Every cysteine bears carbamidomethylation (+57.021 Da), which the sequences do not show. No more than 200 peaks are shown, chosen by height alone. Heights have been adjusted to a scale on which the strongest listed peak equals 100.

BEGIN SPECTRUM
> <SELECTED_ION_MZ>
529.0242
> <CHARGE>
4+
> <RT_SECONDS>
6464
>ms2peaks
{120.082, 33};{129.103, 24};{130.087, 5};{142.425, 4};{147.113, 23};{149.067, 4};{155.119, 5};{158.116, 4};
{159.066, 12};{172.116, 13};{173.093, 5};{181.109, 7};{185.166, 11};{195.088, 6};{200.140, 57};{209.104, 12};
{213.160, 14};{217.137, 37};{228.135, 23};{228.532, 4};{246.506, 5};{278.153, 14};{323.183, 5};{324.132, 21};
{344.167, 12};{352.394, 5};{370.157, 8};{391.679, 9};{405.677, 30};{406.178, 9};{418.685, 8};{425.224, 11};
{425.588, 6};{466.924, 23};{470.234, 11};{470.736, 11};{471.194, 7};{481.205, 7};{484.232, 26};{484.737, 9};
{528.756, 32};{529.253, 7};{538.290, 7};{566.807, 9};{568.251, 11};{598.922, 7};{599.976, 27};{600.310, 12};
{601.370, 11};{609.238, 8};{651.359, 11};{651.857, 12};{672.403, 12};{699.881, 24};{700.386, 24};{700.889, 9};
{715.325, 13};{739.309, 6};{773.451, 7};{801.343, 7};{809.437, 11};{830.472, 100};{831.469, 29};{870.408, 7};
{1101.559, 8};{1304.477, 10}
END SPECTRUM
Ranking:
1) MIAHDFPGIGHKVDAVFMK 90%
PTMs: none
Formula: C97H149N25O24S2
Calculated monoisotopic mass: 2112.0649 Da
Mass error: +1.3 ppm
Intensity explained: 38%
Bond coverage: 7 of 18
From protein: Interstitial collagenase (MMP1, P03956)
Peak assignments: 217.137 a2, 120.082 Imm-F, 599.976 y16 3+, 699.881 y13 2+, 700.386 y13 2+ isotope, 129.103 y1-H2O, 228.135 internal GIG, 147.113 y1, 466.924 y13 3+, 324.132 internal AHD, 278.153 y2, 715.325 b6, 600.310 y16 3+ isotope, 651.857 y12 2+ isotope, 568.251 b5, 425.224 y3, 651.359 y12 2+, 700.889 y13 2+ 2nd isotope, 323.183 internal GHK, 130.087 y1-NH3

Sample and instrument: The analysed material came from Homo sapiens. Conditions of this sample: strain: MDA-MB-231 parental; material: conditioned medium (secretome); treatment: normoxia (21% oxygen); time: 24 h; medium: serum-free DMEM; method: label-free. The digestion used trypsin. Precursor fragmentation: HCD.